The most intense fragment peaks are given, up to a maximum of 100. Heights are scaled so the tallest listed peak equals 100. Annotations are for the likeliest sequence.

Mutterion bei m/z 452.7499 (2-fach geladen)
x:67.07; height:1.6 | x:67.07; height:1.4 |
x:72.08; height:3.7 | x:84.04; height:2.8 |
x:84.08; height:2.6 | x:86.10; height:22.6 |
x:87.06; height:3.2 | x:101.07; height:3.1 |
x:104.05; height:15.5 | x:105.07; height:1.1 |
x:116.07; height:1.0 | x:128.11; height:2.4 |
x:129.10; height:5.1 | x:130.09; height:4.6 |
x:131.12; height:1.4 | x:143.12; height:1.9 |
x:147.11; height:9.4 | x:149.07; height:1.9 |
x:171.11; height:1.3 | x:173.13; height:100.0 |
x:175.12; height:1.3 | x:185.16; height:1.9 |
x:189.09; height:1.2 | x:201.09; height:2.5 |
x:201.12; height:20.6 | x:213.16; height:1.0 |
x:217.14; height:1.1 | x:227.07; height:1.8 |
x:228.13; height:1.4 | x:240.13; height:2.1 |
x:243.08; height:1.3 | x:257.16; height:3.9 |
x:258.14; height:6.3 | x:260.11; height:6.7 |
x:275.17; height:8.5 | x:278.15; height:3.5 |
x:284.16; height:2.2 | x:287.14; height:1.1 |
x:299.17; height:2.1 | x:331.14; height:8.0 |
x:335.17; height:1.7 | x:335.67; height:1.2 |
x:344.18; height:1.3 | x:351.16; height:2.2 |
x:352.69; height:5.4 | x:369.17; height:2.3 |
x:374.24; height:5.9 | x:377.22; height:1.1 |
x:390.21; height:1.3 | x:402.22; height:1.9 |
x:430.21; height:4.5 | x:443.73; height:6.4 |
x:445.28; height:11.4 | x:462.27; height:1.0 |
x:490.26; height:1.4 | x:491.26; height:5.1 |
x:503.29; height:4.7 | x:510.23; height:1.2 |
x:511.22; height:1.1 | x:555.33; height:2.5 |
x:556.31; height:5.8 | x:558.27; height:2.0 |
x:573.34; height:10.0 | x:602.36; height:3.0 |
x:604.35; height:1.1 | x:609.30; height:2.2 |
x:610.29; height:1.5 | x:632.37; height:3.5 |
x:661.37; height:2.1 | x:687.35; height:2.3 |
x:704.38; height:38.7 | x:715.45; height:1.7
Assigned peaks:
- y1 +K, 147.11
- y2 +Q, 275.17
- y3 +V, 374.24
- y4 +A, 445.28
- y5 +Q, 573.34
- y6 +M, 704.38
- y6^2, 352.69
- b2 +SI, 201.12
- y1-H2O, 129.10
- y1-NH3, 130.09
- y2-H2O, 257.16
- y2-NH3, 258.14
- y5-NH3, 556.31
- y6-NH3, 687.35
- y6-NH3^2, 344.18
- a2, 173.13
- internal AV-CO, 143.12
- internal AV, 171.11
- internal VQ, 228.13
- internal MQ, 260.11
- internal QAV, 299.17
- internal MQA, 331.14
- internal MQAV, 430.21
- Imm-V, 72.08
- Imm-Q-NH3, 84.04
- Imm-K-NH3, 84.08
- Imm-L/I, 86.10
- Imm-Q, 101.07
- Imm-M, 104.05
Call: SIMQAVQK [near certain, 99%]
Chemical formula: C38H69N11O12S | Calculated mass: 903.4848 Da | Precursor mass error: +0.5 ppm | Backbone bonds with an ion: 6 of 7 | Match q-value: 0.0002 | Neutral mass: 903.485 Da | Residues the ladder does not order: S1-I2

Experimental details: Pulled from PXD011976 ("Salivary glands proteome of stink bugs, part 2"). This sample is of Nezara viridula origin. Experimental condition: material: salivary glands; sex and stage: mature female; extract: soluble protein extract, trypsin digest. Digestion of the proteins employed trypsin. Data acquired on Q Exactive Plus.